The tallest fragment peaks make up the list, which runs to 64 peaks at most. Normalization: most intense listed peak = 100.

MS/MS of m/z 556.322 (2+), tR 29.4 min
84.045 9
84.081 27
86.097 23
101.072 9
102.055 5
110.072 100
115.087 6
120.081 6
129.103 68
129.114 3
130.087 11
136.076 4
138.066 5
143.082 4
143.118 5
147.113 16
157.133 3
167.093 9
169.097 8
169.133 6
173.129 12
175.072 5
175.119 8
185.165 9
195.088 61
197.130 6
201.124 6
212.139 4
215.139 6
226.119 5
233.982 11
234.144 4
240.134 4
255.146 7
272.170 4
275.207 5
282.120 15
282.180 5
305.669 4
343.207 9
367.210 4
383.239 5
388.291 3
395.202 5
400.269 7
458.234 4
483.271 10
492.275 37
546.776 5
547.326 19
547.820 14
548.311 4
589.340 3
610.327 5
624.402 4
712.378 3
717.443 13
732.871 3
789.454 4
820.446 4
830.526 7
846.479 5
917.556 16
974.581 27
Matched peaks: y1 +K (147.113) | y3 +PR (400.269) | y6 +GFL (717.443) | y7 +L (830.526) | y8 +S (917.556) | y9 +G (974.581) | b2 +HG (195.088) | b3 +S (282.120) | b4 +L (395.202) | b7 +GFL (712.378) | b9^2 +PR (483.271) | y1-H2O (129.103) | y1-NH3 (130.087) | y3-NH3 (383.239) | a2 (167.093) | a4 (367.210) | SL-CO internal (173.129) | SL internal (201.124) | immonium K-NH3 (84.081) | immonium L/I (86.097) | immonium H (110.072) | immonium F (120.081) | immonium R (129.114)
Likeliest peptide: HGSLGFLPRK - confident
PTMs: none
Formula: C51H82N16O12
Matched intensity: 62%
Cleavages seen: 6 of 9
Species: Mus musculus

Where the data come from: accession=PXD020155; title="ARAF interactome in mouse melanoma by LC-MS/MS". This sample is of Mus musculus origin. Proteolysis was carried out with trypsin. Precursors were fragmented using HCD; instrument: Q Exactive HF-X.